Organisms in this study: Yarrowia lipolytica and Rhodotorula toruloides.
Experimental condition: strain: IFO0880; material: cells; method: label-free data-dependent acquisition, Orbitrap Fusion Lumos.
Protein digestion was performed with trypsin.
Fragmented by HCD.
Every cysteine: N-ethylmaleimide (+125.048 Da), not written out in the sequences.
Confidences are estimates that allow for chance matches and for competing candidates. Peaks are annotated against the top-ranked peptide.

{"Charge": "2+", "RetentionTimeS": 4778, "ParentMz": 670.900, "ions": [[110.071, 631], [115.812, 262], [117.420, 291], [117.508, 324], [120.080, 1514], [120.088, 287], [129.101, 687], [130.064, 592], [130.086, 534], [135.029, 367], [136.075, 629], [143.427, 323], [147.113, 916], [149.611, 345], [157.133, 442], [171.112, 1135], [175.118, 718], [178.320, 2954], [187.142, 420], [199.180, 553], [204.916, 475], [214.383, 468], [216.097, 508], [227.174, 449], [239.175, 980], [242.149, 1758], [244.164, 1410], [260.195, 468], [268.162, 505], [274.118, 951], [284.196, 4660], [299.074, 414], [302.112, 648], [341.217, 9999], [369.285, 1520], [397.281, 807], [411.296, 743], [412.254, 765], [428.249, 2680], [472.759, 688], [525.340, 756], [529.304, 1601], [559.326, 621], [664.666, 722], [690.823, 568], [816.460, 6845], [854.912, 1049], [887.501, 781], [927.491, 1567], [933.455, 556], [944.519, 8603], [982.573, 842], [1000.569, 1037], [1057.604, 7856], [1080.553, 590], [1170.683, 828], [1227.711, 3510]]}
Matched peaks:
mz,ion
147.11,y1
244.16,y2
341.22,y3
428.25,y4
816.46,y7
944.52,y8
472.76,y8(2+)
1057.60,y9
529.30,y9(2+)
1170.68,y10
1227.71,y11
171.11,b2
284.20,b3
397.28,b4
525.34,b5
1000.57,b9
129.10,y1-H2O
130.09,y1-NH3
927.49,y8-NH3
982.57,b9-H2O
369.29,a4
199.18,int(II-CO)
227.17,int(II)
242.15,int(IQ)
412.25,int(GIIQ)
120.08,immonium F
Best hit: IGIIQFQLSPPK (0.99)
PTMs: none | Elemental formula: C64H105N15O16 | Backbone bonds with an ion: 9 of 11 | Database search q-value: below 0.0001 | Neutral mass: 1339.785 Da | Residues the ladder does not order: F6-L8